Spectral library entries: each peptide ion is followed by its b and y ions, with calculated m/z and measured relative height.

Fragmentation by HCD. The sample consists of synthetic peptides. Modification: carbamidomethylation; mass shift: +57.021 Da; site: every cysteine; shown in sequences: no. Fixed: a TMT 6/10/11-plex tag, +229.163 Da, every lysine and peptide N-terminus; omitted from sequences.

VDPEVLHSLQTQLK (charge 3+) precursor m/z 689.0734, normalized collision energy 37
329.239, 12 b1
376.276, 59 y1
444.266, 100 b2
489.360, 47 y2
510.290, 45 b7++
541.318, 4 b3
553.806, 58 b8++
592.353, 16 y8++
610.348, 8 b9++
617.418, 31 y3
648.896, 2 y9++
670.361, 56 b4
674.377, 13 b10++
698.430, 1 y10++
718.466, 61 y4
724.901, 3 b11++
769.429, 76 b5
788.930, 3 b12++
811.477, 7 y12++
846.525, 35 y5
882.513, 88 b6
959.609, 23 y6
1019.572, 4 b7
1046.641, 29 y7
1106.604, 2 b8
1183.700, 6 y8
1296.784, 1 y9

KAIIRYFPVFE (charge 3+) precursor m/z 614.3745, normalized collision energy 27
148.060, 30 y1
294.218, 7 b1++
295.129, 100 y2
329.736, 6 b2++
386.278, 9 b3++
442.820, 2 b4++
491.250, 7 y4
520.871, 6 b5++
602.403, 7 b6++
638.318, 1 y5
675.937, 23 b7++
724.463, 14 b8++
773.997, 96 b9++
847.532, 21 b10++
1070.567, 2 y8

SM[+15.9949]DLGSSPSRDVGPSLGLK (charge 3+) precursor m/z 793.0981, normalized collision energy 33
376.276, 25 y1
546.381, 50 y3
579.265, 50 b3
689.827, 25 b11++
771.446, 50 y13++
900.015, 100 y16++

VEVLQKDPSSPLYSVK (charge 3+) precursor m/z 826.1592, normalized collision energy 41
329.239, 33 b1
376.276, 63 y1
458.281, 75 b2
475.344, 24 y2
557.350, 45 b3
562.376, 42 y3
578.379, 12 b6++
635.892, 100 b7++
670.434, 28 b4
684.419, 2 b8++
725.440, 28 y4
727.935, 7 b9++
771.451, 7 b10++
798.492, 17 b5
819.977, 2 b11++
838.524, 5 y5
839.993, 2 y11++
876.519, 5 b12++
904.022, 1 y12++
935.576, 22 y6
958.051, 2 b13++
960.564, 2 y13++
1022.608, 7 y7
1074.620, 2 y15++
1109.640, 3 y8
1155.750, 2 b6
1206.693, 22 y9
1270.777, 8 b7
1321.720, 2 y10

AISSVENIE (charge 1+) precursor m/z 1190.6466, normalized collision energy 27
301.207, 11 b1
414.291, 27 b2
501.323, 17 b3
588.355, 25 b4
687.424, 46 b5
816.466, 59 b6
890.447, 2 y8
930.509, 76 b7
1043.593, 100 b8

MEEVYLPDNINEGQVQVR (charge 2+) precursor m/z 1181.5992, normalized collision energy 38
175.119, 23 y1
274.187, 5 y2
361.211, 26 b1
402.246, 7 y3
490.253, 29 b2
501.314, 4 y4
619.296, 100 b3
686.394, 30 y6
718.364, 82 b4
815.437, 4 y7
881.428, 89 b5
929.480, 10 y8
994.512, 48 b6
1042.564, 3 y9
1156.607, 45 y10
1206.591, 8 b8
1271.634, 3 y11
1368.687, 49 y12
1481.771, 9 y13
1644.834, 7 y14
1743.902, 4 y15

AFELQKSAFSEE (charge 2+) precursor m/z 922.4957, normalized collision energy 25
148.060, 3 y1
277.103, 3 y2
301.207, 32 b1
364.135, 3 y3
448.276, 15 b2
511.203, 4 y4
577.318, 34 b3
582.241, 4 y5
588.363, 35 b6++
631.879, 24 b7++
667.398, 56 b8++
669.273, 4 y6
690.402, 16 b4
740.932, 84 b9++
784.448, 44 b10++
818.461, 14 b5
848.969, 100 b11++
1026.531, 9 y7
1154.589, 7 y8
1175.719, 4 b6
1267.673, 7 y9
1396.716, 4 y10

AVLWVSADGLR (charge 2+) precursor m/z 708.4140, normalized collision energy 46
175.119, 63 y1
288.203, 3 y2
301.207, 79 b1
345.224, 100 y3
400.276, 65 b2
460.251, 3 y4
513.360, 61 b3
531.289, 3 y5
618.321, 5 y6
699.439, 21 b4
717.389, 5 y7
798.508, 5 b5
885.540, 2 b6
903.468, 4 y8
1016.552, 3 y9
1071.604, 1 b8
1115.621, 2 y10
1241.709, 1 b10

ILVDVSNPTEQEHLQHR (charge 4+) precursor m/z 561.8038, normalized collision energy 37
175.119, 18 y1
312.178, 11 y2
343.254, 17 b1
345.693, 4 y5++
410.215, 1 y6++
425.546, 9 y10+++
440.236, 15 y3
456.338, 36 b2
474.244, 3 y7++
538.765, 9 y8++
553.320, 16 y4
555.407, 20 b3
589.289, 17 y9++
637.815, 46 y10++
670.434, 100 b4
690.379, 18 y5
694.837, 4 y11++
738.353, 3 y12++
769.502, 13 b5
819.422, 10 y6
856.534, 6 b6
947.481, 9 y7
970.577, 2 b7
1076.523, 7 y8
1177.571, 5 y9
1274.624, 2 y10

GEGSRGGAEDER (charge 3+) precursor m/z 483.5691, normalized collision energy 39
175.119, 25 y1
287.192, 2 b1
304.162, 85 y2
358.698, 6 b5++
387.209, 2 b6++
416.234, 5 b2
419.188, 4 y3
451.238, 4 b8++
473.256, 5 b3
515.759, 11 b9++
517.237, 6 y10++
548.231, 5 y4
560.288, 4 b4
573.273, 100 b10++
619.268, 2 y5
637.794, 10 b11++
676.290, 2 y6
733.311, 12 y7

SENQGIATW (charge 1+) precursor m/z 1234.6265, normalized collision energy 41
205.097, 5 y1
306.145, 3 y2
317.202, 48 b1
446.245, 64 b2
560.288, 68 b3
688.346, 74 b4
745.368, 100 b5
858.452, 15 b6
929.489, 4 b7